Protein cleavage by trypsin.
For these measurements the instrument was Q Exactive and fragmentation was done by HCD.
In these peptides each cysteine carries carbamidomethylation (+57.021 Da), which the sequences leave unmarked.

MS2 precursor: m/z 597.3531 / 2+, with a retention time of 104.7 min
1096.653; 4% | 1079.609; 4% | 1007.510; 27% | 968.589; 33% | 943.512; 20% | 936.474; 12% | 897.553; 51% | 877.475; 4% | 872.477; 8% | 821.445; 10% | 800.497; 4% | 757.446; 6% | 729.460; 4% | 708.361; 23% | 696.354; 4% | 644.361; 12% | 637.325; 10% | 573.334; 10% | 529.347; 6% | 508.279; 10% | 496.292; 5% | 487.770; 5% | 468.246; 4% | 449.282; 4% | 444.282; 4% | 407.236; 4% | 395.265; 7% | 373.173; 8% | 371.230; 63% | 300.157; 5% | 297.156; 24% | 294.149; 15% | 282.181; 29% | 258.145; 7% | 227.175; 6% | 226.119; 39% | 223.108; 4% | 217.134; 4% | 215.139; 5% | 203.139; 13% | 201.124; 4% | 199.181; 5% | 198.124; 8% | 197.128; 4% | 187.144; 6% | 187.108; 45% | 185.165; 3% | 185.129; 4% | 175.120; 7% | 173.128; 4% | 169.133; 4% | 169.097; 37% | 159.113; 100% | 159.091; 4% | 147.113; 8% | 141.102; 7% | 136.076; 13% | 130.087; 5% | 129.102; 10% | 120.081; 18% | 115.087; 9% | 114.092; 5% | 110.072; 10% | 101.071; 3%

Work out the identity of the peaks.
y(1) at 175.120; y(5) at 529.347; y(7) at 729.460; y(8) at 800.497; y(9) at 897.553; y(9)^2 at 449.282; y(10) at 968.589; y(11) at 1096.653; b(2) at 226.119; b(3) at 297.156; y(11)-17 at 1079.609; a(2) at 198.124; TVG internal at 258.145; TVGL internal at 371.230; imm. Q at 101.071

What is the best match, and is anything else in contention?
* PQAPATVGLALR 99%